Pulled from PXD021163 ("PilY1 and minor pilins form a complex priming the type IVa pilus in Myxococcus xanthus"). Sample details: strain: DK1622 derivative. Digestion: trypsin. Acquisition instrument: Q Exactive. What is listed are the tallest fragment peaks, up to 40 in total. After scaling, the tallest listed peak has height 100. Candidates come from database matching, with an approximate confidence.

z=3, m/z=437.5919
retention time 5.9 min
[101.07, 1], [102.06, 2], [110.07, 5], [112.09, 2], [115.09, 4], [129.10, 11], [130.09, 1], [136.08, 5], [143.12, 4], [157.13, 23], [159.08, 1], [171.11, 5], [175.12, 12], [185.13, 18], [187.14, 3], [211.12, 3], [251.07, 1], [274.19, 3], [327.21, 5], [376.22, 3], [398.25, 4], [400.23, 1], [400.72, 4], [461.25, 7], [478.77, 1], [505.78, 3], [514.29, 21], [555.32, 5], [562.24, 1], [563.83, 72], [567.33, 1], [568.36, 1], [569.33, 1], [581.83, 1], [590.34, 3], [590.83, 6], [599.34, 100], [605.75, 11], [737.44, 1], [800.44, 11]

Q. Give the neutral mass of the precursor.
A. The expression (m/z − 1.00728) × 3 evaluates to 1309.754 Da.

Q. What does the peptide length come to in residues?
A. It contains 14 residues.

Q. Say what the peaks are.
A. 175.12: y1, 461.25: y5, 800.44: y9, 400.72: y9++, 478.77: y10++, 514.29: y11++, 563.83: y12++, 376.22: y12+++, 599.34: y13++, 185.13: b2, 505.78: y11-NH3++, 555.32: y12-NH3++, 590.34: y13-H2O++, 590.83: y13-NH3++, 157.13: a2, 143.12: internal AV-CO, 171.11: internal AV, 327.21: internal VAR, 398.25: internal AVAR, 112.09: immonium R-NH3

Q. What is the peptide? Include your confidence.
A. IAVARPGGKGGATR (high)